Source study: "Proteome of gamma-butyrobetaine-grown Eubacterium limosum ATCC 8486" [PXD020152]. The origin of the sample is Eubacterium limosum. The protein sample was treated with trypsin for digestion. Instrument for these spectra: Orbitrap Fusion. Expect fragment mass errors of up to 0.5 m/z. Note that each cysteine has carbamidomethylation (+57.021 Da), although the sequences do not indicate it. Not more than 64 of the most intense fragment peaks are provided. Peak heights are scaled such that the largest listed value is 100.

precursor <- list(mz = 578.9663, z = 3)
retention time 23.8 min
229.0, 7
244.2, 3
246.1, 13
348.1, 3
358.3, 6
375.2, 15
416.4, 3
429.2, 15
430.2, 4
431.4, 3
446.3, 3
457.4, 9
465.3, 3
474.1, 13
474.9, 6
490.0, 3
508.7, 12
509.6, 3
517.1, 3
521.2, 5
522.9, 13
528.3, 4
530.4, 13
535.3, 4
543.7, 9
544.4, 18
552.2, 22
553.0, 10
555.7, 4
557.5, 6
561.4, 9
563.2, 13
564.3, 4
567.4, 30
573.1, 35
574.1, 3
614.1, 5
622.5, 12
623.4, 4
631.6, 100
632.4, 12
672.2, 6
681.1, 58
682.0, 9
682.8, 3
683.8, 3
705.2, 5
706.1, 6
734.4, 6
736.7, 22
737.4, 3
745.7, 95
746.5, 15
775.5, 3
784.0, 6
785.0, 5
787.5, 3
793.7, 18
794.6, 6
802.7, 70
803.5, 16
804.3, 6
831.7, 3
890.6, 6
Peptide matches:
  MNEVTTIDHPLVTHK, probability 99%
Modified residues: none
Elemental formula: C75H123N21O24S
Precursor error: +0.0 ppm
Explained intensity: 52%
Backbone bonds with an ion: 5 of 14
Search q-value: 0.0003
Protein: Uracil phosphoribosyltransferase (upp, A0AAC9QXS5)
Protein positions: 1-15
Species: Eubacterium limosum
Observed mass: 1733.877 Da
Order not shown by the fragments: T5-D8, H9-K15
Ion assignments: 229.0: b2-NH3, 246.1: b2, 375.2: b3, 416.4: y7²⁺, 474.1: b4 or y8²⁺, 530.4: y9²⁺ or b14³⁺, 573.1: p-H2O³⁺, 622.5: y11-H2O²⁺, 631.6: y11²⁺, 681.1: y12²⁺, 745.7: y13²⁺, 802.7: y14²⁺